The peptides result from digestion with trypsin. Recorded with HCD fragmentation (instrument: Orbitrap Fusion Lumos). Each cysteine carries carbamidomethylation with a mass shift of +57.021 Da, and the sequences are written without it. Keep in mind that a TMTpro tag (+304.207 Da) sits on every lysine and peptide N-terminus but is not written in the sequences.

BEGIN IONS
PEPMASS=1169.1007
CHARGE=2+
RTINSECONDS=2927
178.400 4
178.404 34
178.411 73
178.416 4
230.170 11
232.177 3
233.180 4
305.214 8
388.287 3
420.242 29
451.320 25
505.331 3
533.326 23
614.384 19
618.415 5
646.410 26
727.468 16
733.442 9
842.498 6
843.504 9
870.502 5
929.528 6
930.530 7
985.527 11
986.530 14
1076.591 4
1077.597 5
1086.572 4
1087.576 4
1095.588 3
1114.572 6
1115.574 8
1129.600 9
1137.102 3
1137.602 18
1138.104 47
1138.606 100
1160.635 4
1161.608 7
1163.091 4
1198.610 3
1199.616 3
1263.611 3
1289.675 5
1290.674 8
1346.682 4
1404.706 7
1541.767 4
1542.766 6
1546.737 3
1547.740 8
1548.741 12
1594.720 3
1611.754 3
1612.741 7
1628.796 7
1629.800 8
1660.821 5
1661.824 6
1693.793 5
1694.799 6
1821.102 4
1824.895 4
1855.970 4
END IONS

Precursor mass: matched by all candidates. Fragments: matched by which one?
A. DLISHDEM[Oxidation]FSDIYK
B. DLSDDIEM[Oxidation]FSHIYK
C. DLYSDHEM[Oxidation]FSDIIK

A
Matched b and y ions per candidate: 13 for A, 5 for B and 3 for C.

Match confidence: 0.99
Ions assigned: 451.320: y1; 614.384: y2; 727.468: y3; 842.498: y4; 929.528: y5; 1076.591: y6; 420.242: b1; 533.326: b2; 646.410: b3; 733.442: b4; 870.502: b5; 985.527: b6; 1114.572: b7; 1546.737: b11-CH4SO; 505.331: a2; 618.415: a3; 1086.572: a7; 1137.102: precursor-CH4SO++; 305.214: intact tag; 1077.597: y6 M+1; 1087.576: a7 M+1; 1115.574: b7 M+1